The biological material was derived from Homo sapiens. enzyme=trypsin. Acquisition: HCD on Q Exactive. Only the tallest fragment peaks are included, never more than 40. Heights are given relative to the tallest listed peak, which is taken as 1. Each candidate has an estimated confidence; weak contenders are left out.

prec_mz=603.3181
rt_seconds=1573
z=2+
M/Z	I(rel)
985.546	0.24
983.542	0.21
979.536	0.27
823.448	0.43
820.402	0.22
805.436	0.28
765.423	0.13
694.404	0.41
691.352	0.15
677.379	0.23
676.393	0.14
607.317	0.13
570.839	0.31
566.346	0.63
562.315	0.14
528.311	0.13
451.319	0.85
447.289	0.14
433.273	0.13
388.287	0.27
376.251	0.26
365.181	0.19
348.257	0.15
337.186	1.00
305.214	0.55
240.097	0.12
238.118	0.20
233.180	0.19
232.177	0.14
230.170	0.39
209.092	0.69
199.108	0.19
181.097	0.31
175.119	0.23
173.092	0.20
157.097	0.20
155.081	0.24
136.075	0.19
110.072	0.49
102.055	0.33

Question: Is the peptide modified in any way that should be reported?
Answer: Yes, list a TMTpro tag on K8.

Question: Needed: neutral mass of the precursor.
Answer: The calculation (m/z − 1.00728) × 2 returns 1204.622 Da.

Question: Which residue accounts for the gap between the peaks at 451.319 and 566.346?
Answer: It works out to 115.027, which fits aspartate (D) (residue mass 115.027).

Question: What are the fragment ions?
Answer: 102.055 = a1+; 199.108 = a2+; 209.092 = b2-H2O+; 305.214 = intact tag; 365.181 = b4-H2O+; 451.319 = y1+; 566.346 = y2+; 676.393 = y3-H2O+; 677.379 = y3-NH3+; 694.404 = y3+; 805.436 = y4-H2O+; 823.448 = y4+; 979.536 = y6+

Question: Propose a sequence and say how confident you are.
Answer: EPGVEQDK[TMTpro]
ID confidence: 0.99

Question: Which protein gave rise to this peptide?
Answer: Discoidin, CUB and LCCL domain-containing protein 2 (DCBLD2, Q96PD2), residues 397 to 404.

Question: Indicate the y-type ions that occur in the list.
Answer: y1, y2, y3, y4 and y6.